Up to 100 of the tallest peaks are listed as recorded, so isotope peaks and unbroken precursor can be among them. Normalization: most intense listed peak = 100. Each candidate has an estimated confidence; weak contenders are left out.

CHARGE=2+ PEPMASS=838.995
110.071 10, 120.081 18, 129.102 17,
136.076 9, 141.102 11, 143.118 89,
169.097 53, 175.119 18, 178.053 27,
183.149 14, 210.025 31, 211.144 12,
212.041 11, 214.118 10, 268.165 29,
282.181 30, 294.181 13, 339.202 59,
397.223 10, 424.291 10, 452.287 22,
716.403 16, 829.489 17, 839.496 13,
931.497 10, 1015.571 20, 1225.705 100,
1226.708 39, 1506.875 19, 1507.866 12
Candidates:
- [Carbamidomethyl]-IPALPIWLANSVVAR: probable
Formula: C79H129N21O19
Matched intensity: 78%
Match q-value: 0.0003
Measured neutral mass: 1675.975 Da
Order not fixed by the main ion series: P5-I6, A9-A14
Peak assignments:
m/z 141.102: internal-PA-CO
m/z 143.118: a(1)
m/z 169.097: internal-PA
m/z 175.119: y(1)
m/z 183.149: internal-LP-CO
m/z 211.144: internal-LP
m/z 268.165: b(2)
m/z 282.181: internal-PAL
m/z 339.202: b(3)
m/z 397.223: internal-PIW
m/z 424.291: a(4)
m/z 452.287: b(4)
m/z 716.403: y(7)
m/z 829.489: y(8)
m/z 1015.571: y(9)
m/z 1225.705: y(11)
m/z 1226.708: y(11) iso1
m/z 1506.875: y(14)
m/z 1507.866: y(14) iso1

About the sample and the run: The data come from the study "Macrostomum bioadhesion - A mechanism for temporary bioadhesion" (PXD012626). Biological source: Macrostomum lignano. The sample: strain: DV1; material: adhesive footprints. Proteins were cut into peptides with trypsin. The peptide ions were fragmented by HCD; the mass spectrometer was Q Exactive.